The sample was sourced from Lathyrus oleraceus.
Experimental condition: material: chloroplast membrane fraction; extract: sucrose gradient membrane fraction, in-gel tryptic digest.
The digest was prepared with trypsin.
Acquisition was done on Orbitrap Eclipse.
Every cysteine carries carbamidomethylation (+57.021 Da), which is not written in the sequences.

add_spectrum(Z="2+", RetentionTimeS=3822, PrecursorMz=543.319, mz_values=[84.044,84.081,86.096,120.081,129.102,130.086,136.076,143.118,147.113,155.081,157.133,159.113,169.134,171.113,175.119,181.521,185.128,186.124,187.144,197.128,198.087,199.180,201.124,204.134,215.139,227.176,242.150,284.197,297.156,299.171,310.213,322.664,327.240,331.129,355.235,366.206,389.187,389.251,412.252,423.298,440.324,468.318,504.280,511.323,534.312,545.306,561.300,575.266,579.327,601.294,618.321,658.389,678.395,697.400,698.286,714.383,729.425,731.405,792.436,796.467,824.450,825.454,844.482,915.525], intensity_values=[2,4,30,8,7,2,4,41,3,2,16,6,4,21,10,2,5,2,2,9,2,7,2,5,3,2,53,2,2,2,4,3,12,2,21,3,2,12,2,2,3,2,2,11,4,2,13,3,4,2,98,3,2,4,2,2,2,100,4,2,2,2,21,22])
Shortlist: {"GIAIIGGDTIR": "99%"}
Modified residues: none
Elemental formula: C47H84N14O15
Calculated mass: 1084.6241 Da
Matched intensity: 82%
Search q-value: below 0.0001
From protein: Protein COFACTOR ASSEMBLY OF COMPLEX C SUBUNIT B ccb4 (KIW84_023422, A0A9D4YFH0)
Protein positions: 269-279
Protein's organism: Pisum sativum
Observed mass: 1084.623 Da
Labelled peaks: immonium L/I = 86.096; a2 = 143.118; internal IA-CO = 157.133; b2 = 171.113; y1 = 175.119; internal IA = 185.128; internal TI-CO = 187.144; internal TI-H2O = 197.128; internal II-CO = 199.180; internal TI = 215.139; internal II = 227.176; b3 = 242.150; internal IIG = 284.197; a4 = 327.240; b4 = 355.235; y7++ = 366.206; y3 = 389.251; a5 = 440.324; b5 = 468.318; y4 = 504.280; precursor-H2O++ = 534.312; y5 = 561.300; y6-NH3 = 601.294; y6 = 618.321; y7-NH3 = 714.383; y7 = 731.405; y8 = 844.482; y9 = 915.525